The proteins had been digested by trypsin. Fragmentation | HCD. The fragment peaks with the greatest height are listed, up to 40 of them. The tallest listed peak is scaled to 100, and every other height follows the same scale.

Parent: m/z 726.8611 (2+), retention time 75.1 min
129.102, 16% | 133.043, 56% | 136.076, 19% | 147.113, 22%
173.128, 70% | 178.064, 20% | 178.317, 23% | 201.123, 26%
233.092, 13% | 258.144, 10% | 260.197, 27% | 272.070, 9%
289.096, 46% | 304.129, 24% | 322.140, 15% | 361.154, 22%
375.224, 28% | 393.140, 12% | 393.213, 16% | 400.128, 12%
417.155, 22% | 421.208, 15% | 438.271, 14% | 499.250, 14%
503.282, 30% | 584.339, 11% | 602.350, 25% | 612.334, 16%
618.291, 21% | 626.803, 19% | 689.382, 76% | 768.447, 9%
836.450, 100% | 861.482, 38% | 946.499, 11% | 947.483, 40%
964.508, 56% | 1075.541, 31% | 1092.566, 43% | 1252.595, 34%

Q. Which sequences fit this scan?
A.
1. SLC[+57.0215]QQFSVQDLK - 99%

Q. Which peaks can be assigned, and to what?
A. y1-H2O at 129.102; imm C(cam) at 133.043; y1 at 147.113; a2 at 173.128; b2 at 201.123; y2 at 260.197; internal C[+57.0215]Q at 289.096; b3 at 361.154; y3 at 375.224; internal C[+57.0215]QQ at 417.155; y4 at 503.282; y5-H2O at 584.339; y5 at 602.350; y10-NH3(2+) at 618.291; y10(2+) at 626.803; y6 at 689.382; y7 at 836.450; y8-H2O at 946.499; y8-NH3 at 947.483; y8 at 964.508; y9-NH3 at 1075.541; y9 at 1092.566; y10 at 1252.595

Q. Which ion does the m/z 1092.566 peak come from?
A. The peak at m/z 1092.566 belongs to y9, i.e. the last 9 residues (QQFSVQDLK), charge 1+.